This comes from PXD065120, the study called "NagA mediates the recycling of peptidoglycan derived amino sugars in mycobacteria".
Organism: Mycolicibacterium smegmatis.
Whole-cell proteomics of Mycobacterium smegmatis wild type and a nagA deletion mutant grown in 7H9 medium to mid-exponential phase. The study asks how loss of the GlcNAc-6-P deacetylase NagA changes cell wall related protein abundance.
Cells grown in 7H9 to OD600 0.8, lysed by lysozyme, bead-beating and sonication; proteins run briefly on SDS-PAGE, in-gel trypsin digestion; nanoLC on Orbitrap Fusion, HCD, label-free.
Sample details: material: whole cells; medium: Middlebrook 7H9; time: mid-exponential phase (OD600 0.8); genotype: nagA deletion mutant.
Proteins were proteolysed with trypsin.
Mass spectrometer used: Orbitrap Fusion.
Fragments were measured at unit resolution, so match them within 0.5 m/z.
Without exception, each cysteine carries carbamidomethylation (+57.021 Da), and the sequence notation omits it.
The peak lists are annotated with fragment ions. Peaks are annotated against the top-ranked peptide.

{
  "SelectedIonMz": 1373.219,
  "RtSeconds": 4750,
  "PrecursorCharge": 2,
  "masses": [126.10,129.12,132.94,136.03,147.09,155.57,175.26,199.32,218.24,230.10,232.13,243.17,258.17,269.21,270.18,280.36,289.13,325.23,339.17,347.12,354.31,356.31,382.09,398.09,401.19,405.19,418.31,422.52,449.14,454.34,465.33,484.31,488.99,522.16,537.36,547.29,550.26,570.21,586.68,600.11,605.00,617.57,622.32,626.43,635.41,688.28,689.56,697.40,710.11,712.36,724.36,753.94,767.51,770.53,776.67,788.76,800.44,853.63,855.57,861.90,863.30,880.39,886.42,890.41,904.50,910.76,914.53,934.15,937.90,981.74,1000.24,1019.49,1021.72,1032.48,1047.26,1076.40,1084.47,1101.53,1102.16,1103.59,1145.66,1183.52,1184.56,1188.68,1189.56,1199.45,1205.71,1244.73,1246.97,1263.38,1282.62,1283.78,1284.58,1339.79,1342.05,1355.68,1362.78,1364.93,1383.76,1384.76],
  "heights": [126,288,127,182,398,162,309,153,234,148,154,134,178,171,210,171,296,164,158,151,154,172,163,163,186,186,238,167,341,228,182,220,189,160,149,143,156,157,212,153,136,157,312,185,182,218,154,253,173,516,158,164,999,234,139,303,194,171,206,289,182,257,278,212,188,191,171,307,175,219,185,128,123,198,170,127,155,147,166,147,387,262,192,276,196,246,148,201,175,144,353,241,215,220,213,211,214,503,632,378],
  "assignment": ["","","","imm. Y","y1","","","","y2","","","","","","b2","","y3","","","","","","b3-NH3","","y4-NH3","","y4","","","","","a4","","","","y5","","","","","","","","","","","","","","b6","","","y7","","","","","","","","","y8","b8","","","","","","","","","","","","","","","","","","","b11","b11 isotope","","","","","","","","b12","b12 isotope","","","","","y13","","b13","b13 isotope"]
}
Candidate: LRELAESSPSIVTPLNSAIGYEEAAK
Estimated confidence: very high
PTMs: none | Molecular formula: C120H197N31O42 | Theoretical neutral mass: 2744.4232 Da | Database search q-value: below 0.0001 | Protein: Fumarate hydratase class II (fumC, A0R2U8) | Residues: 396-421 | Organism: Mycolicibacterium smegmatis | Measured neutral mass: 2744.423 Da | Order not fixed by the main ion series: L1-R2, E3-E6, P9-I11, P14-A18, G20-Y21